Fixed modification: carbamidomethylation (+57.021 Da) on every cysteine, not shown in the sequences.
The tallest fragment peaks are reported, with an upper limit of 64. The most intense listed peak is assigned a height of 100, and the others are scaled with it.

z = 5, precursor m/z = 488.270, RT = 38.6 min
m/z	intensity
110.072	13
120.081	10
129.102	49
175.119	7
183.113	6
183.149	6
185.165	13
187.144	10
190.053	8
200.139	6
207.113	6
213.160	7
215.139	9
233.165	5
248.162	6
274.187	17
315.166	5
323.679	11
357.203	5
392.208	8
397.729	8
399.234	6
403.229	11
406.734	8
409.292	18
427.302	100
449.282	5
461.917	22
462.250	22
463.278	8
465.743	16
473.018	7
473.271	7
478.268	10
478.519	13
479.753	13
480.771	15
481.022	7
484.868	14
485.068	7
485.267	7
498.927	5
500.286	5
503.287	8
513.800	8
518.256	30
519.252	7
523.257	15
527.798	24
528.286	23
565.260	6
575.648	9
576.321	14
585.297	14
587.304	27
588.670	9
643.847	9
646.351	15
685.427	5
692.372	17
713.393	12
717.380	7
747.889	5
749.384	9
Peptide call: LREEGKVIEPLKDFHKDEVR, high, 99%
Modifications: none
Chemical formula: C108H177N31O33
Calculated mass: 2436.3125 Da
Intensity explained: 52%
Cleavages seen: 16 of 19
From protein: GMP synthase [glutamine-hydrolyzing] (GMPS, P49915)
Observed mass: 2436.314 Da
Assignments: 175.12 y1, 274.19 y2, 403.23 y3, 518.26 y4, 646.35 y5, 323.68 y5++, 392.21 y6++, 465.74 y7++, 523.26 y8++, 587.30 y9++, 643.85 y10++, 692.37 y11++, 461.92 y11+++, 575.65 y14+++, 399.23 b3, 585.30 b5, 713.39 b6, 357.20 b6++, 406.73 b7++, 463.28 b8++, 527.80 b9++, 576.32 b10++, 503.29 b13+++, 315.17 y5-NH3++, 747.89 y12-H2O++, 397.73 b7-H2O++, 484.87 prec-NH3^5, 185.17 internal VI-CO, 213.16 internal VI, 110.07 immonium H, 120.08 immonium F, 462.25 y11+++ iso1, 485.07 prec-NH3^5 iso1, 485.27 prec-NH3^5 iso2

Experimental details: Derived from Homo sapiens. Conditions of this sample: extract: whole proteome; method: triplex SILAC (light/medium/heavy), basic reversed-phase fractionation, Q Exactive; silac mix: light DMSO, medium lenalidomide 1 uM, heavy lenalidomide 10 uM; fraction: 02. Proteins were digested with trypsin. Dissociation method: HCD.